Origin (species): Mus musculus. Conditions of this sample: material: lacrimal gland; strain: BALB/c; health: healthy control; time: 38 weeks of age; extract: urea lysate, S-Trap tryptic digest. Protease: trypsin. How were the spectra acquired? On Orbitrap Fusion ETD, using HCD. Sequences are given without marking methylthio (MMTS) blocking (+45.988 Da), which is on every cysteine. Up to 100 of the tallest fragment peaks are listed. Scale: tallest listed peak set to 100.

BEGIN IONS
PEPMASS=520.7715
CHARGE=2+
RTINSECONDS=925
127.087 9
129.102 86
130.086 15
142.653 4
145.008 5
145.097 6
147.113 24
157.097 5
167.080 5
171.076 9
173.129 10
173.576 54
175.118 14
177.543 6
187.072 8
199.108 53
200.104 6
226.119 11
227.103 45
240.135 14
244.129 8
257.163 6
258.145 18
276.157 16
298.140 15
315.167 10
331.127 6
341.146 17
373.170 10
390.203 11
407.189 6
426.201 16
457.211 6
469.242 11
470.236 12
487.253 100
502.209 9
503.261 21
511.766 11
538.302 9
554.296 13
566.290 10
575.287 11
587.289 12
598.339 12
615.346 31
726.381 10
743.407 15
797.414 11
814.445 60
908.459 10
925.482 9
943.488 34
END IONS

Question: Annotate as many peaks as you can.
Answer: 147.113 = y1, 276.157 = y2, 390.203 = y3, 487.253 = y4, 244.129 = y4^2+, 615.346 = y5, 743.407 = y6, 814.445 = y7, 943.488 = y8, 227.103 = b2, 298.140 = b3, 426.201 = b4, 554.296 = b5, 129.102 = y1-H2O, 130.086 = y1-NH3, 258.145 = y2-H2O, 373.170 = y3-NH3, 469.242 = y4-H2O, 726.381 = y6-NH3, 797.414 = y7-NH3, 925.482 = y8-H2O, 199.108 = a2, 511.766 = p-H2O^2+, 200.104 = int. AQ, 257.163 = int. QK, 341.146 = int. PNE

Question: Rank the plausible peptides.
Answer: PEAQKPNEK - confident

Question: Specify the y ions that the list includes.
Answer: y1, y2, y3, y4, y5, y6, y7 and y8.

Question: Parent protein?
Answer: Hypoxia up-regulated protein 1 (Hyou1, Q9JKR6), residues 661 to 669.